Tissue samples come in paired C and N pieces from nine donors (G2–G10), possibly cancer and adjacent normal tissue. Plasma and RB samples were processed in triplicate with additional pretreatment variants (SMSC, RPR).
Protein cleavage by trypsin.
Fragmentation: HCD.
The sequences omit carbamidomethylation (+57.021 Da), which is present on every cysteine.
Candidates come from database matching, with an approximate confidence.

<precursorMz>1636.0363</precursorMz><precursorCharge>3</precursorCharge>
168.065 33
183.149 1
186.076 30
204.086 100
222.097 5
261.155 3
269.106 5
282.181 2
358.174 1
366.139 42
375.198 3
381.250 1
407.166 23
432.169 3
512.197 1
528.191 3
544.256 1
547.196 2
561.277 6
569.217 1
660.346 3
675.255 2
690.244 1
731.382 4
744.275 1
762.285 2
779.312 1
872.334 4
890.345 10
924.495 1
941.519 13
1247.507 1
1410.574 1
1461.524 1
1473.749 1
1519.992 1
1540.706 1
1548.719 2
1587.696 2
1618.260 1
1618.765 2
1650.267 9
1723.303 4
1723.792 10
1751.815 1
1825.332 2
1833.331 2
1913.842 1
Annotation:
y3 +GGK	261.16
y4 +N	375.20
y5 +W	561.28
y6 +V	660.35
y7 +A	731.38
y9 +PI	941.52
y14	1473.75
b2 +MH	269.11
b3 +Y	432.17
b4 +D	547.20
b5 +Q	675.26
b6 +S	762.29
b7 +Q	890.35
b10 +PPY	1247.51
b11 +Y	1410.57
y4-17	358.17
y5-17	544.26
y9-17	924.50
b6-18	744.28
b7-18	872.33
HexNAc-2H2O	168.07
HexNAc-H2O	186.08
HexNAc	204.09
HexHexNAc	366.14
HexHexNAcFuc	512.20
Hex2HexNAc	528.19
Y0(2+)	1548.72
Y1(2+)	1650.27
Y4(2+)	1913.84
int(PIA)	282.18
int(VPIA)	381.25
Suggested sequence: MHYDQSQPPYYN(+1809.67)VTAM(+15.99)NVPIAVWNGGK - 90%
Modified residues: an N-glycan of composition HexNAc5Hex4Fuc1 on N12 and oxidation on M16
Mass error: -1.2 ppm
Intensity explained: 83%
Backbone bonds with an ion: 15 of 26
Order not fixed by the main ion series: M1-H2, P8-Y10, N12-V13, T14-V18, P19-I20, G25-K27